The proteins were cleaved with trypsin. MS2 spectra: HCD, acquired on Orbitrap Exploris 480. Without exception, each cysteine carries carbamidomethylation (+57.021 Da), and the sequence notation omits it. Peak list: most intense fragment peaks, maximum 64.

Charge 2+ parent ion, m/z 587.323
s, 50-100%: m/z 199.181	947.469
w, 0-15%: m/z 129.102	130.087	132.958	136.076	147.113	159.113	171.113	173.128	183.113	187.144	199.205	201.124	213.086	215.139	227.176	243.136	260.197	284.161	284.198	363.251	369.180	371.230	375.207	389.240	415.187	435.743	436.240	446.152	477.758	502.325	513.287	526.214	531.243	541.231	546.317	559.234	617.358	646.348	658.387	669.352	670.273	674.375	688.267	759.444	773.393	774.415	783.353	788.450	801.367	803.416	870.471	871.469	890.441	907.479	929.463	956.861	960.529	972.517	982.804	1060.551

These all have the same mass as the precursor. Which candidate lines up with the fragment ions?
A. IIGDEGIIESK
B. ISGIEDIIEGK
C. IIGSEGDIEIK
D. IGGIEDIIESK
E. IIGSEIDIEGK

Answer: C
Count the b and y ions that match: 6 for A, 6 for B, 13 for C, 3 for D and 9 for E.

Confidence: 99%
Explained peaks:
129.10 y1-18
130.09 y1-17
147.11 y1
171.11 int. IG
199.18 a2
215.14 int. IE-28
227.18 b2
243.14 int. IE
260.20 y2
284.20 b3
371.23 b4
389.24 y3
502.33 y4
617.36 y5
674.38 y6
803.42 y7
890.44 y8
929.46 y9-18
947.47 y9
1060.55 y10